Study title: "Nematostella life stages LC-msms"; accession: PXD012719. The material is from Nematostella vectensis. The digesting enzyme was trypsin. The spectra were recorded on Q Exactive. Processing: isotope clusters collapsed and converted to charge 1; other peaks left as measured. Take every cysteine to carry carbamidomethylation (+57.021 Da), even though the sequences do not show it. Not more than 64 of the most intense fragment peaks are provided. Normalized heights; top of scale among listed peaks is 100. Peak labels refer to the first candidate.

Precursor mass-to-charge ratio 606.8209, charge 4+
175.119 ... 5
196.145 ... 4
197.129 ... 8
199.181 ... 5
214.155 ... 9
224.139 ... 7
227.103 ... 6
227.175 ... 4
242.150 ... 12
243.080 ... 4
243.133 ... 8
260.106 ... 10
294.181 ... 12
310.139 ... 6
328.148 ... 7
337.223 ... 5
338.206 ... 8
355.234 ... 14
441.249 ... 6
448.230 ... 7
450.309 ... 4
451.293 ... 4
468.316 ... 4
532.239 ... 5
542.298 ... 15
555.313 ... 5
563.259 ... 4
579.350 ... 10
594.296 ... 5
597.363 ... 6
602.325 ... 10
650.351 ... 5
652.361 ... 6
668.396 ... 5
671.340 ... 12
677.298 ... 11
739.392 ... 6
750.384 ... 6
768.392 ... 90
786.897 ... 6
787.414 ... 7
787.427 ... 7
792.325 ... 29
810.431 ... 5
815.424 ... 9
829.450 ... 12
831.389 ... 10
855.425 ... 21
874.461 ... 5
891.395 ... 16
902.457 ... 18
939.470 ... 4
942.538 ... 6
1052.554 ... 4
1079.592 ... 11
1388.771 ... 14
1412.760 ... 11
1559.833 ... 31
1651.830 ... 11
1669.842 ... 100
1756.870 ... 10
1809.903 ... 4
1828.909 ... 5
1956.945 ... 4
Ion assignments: 294.181: y2 +FK; 441.249: y3 +F; 542.298: y4 +T; 671.340: y5 +E; 768.392: y6 +P; 855.425: y7 +S; 786.897: y13^2+; 1669.842: y14 +P; 1756.870: y15 +S; 1956.945: y17 +EA; 242.150: b2 +QL; 355.234: b3 +I; 468.316: b4 +I; 597.363: b5 +E; 668.396: b6 +A; 750.384: y6-H2O; 1651.830: y14-H2O; 1809.903: y16-H2O; 224.139: b2-H2O; 337.223: b3-H2O; 338.206: b3-NH3; 450.309: b4-H2O; 451.293: b4-NH3; 579.350: b5-H2O; 1388.771: b13-H2O; 214.155: a2; 199.181: internal LI-CO; 227.103: internal PE; 227.175: internal LI; 243.133: internal IE; 310.139: internal PET-H2O; 328.148: internal PET; 652.361: internal PMRLPG
Top hit: QLIIEASPMRLPGYSPETFFK
Estimated probability: 99%
Molecular formula: C113H174N26O31S
Calculated mass: 2423.2559 Da
Mass error: -0.6 ppm
Protein: Vitellogenin (NEMVEDRAFT_v1g205229, A7S177)
Protein positions: 1163-1183
Organism: Nematostella vectensis
Order not fixed by the main ion series: Q1-L2, M9-Y14, F20-K21